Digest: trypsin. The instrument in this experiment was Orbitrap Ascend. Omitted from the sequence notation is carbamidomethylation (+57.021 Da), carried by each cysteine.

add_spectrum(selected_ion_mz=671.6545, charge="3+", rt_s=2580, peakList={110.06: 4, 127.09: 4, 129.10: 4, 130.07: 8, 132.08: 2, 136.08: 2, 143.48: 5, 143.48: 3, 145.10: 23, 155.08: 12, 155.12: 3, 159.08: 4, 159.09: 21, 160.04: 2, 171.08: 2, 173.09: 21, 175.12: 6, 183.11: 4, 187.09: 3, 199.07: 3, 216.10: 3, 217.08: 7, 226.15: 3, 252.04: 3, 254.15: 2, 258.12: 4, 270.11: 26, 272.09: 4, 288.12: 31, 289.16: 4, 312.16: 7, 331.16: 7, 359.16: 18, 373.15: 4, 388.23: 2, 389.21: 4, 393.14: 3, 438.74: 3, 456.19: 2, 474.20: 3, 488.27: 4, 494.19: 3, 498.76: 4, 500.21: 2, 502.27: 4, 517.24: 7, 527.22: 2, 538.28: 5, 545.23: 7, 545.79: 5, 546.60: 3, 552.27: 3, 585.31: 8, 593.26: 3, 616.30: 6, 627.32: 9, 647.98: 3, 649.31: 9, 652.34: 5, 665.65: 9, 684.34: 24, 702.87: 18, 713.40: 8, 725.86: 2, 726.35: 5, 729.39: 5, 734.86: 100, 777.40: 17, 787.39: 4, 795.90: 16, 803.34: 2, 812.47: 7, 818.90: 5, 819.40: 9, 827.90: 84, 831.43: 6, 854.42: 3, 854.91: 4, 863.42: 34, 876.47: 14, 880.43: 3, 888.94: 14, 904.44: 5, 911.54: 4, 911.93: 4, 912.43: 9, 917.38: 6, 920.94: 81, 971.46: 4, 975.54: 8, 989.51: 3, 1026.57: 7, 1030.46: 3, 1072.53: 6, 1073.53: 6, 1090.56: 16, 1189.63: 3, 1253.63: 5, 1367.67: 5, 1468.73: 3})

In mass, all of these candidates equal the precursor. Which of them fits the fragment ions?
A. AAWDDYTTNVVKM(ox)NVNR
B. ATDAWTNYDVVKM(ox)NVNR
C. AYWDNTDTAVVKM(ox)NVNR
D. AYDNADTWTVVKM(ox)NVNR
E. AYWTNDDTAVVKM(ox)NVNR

B, ATDAWTNYDVVKM(ox)NVNR. Count the b and y ions that match: 12 for A, 27 for B, 12 for C, 12 for D and 12 for E.

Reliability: 99%
Marked peaks:
* 136.08 = immonium Y
* 145.10 = a2
* 155.08 = b2-H2O
* 159.09 = immonium W
* 173.09 = b2
* 175.12 = y1
* 199.07 = int(TD-H2O)
* 216.10 = int(TN)
* 217.08 = int(TD)
* 258.12 = int(AW)
* 270.11 = b3-H2O
* 288.12 = b3
* 289.16 = y2
* 331.16 = a4
* 359.16 = b4
* 373.15 = int(DAW)
* 388.23 = y3
* 389.21 = y6++
* 393.14 = int(NYD)
* 438.74 = y7++
* 474.20 = int(TDAW)
* 488.27 = y8++
* 494.19 = int(TNYD)
* 502.27 = y4
* 517.24 = a5
* 527.22 = b5-H2O
* 545.23 = b5
* 545.79 = y9++
* 585.31 = y5-CH4SO
* 627.32 = y10++
* 647.98 = y16+++
* 649.31 = y5
* 652.34 = y11-CH4SO++
* 665.65 = precursor-H2O+++
* 684.34 = y11++
* 702.87 = y12-CH4SO++
* 713.40 = y6-CH4SO
* 725.86 = y12-H2O++
* 726.35 = y12-NH3++
* 734.86 = y12++
* 777.40 = y6
* 795.90 = y13-CH4SO++
* 812.47 = y7-CH4SO
* 818.90 = y13-H2O++
* 819.40 = y13-NH3++
* 827.90 = y13++
* 831.43 = y14-CH4SO++
* 854.42 = y14-H2O++
* 854.91 = y14-NH3++
* 863.42 = y14++
* 876.47 = y7
* 888.94 = y15-CH4SO++
* 911.54 = y8-CH4SO
* 911.93 = y15-H2O++
* 912.43 = y15-NH3++
* 920.94 = y15++
* 971.46 = y16++
* 975.54 = y8
* 1026.57 = y9-CH4SO
* 1073.53 = y9-NH3
* 1090.56 = y9
* 1189.63 = y10-CH4SO
* 1253.63 = y10
* 1367.67 = y11
* 1468.73 = y12